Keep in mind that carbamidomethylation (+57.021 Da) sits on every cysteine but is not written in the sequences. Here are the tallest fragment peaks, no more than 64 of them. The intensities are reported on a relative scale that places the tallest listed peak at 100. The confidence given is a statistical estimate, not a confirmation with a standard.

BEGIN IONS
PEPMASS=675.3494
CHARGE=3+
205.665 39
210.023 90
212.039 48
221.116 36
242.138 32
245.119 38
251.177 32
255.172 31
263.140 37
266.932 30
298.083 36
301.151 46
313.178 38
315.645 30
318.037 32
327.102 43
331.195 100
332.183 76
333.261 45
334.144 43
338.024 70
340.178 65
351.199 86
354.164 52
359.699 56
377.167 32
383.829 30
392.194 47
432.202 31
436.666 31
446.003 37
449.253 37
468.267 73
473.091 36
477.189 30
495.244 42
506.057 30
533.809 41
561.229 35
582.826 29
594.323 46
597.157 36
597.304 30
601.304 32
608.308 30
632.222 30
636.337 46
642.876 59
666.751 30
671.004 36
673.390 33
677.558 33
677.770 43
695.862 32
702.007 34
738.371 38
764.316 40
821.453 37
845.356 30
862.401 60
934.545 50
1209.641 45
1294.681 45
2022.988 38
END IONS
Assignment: NDVYDVGVLAQITSAFPSK
Conf.: 0.60
Could also be: something unlisted (confidence 0.40)
Peak identities:
a3: 301.15
y3: 331.20
y6: 636.34
b8-NH3: 845.36
b8: 862.40

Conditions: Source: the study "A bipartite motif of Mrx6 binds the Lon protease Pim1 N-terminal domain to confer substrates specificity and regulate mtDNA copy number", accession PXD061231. Biological source: Saccharomyces cerevisiae. The sample: material: mitochondria. Enzyme: trypsin. The instrument used was impact II. Peaks come from MaxQuant's processed lists, in which most multiply charged fragments are given as 1+.